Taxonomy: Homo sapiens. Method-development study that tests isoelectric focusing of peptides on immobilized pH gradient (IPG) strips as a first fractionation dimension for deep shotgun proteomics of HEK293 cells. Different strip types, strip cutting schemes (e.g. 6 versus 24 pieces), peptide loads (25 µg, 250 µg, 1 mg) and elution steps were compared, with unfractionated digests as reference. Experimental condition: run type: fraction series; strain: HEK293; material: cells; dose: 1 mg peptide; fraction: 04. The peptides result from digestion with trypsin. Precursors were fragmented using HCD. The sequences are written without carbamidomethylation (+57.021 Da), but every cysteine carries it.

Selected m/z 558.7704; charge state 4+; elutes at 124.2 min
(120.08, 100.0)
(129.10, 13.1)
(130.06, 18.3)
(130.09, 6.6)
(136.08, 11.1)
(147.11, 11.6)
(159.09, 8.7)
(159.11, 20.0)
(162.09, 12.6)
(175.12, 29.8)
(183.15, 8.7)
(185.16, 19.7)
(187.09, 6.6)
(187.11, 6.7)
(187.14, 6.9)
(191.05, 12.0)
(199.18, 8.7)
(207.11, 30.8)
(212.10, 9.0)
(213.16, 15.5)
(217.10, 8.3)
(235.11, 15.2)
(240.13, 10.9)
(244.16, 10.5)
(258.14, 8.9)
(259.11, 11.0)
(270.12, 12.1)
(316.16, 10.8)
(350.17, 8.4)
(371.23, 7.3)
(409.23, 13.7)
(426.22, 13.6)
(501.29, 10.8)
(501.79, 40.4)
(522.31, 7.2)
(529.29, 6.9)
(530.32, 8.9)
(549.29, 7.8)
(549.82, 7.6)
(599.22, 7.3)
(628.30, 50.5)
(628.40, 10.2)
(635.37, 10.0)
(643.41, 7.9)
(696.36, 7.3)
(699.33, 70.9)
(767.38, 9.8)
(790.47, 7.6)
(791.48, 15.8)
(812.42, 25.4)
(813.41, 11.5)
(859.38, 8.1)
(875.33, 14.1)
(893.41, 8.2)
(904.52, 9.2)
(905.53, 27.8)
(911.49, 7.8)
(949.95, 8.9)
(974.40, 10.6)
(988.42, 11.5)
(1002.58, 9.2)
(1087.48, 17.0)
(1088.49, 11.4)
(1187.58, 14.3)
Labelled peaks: [(120.08, "immonium F"), (699.33, "y6"), (628.30, "y5"), (207.11, "a2"), (175.12, "y1"), (812.42, "y7"), (159.11, "SV-CO internal"), (185.16, "VL-CO internal"), (213.16, "VL internal"), (235.11, "b2"), (1187.58, "y10"), (426.22, "y3"), (316.16, "b3-H2O"), (767.38, "b13²⁺"), (949.95, "y16²⁺"), (350.17, "y6²⁺"), (217.10, "b2-H2O"), (893.41, "y15²⁺"), (911.49, "y8"), (187.11, "SV internal")]
Peptide call: FSVLN[Deamidated]SQHMFEVLAAMNHR
Confidence: 65%
Could also be: FSVLNSQ[Deamidated]HMFEVLAAMNHR - 35%
Protein match: FAST kinase domain-containing protein 2, mitochondrial (FASTKD2, Q9NYY8)
Location: 340-358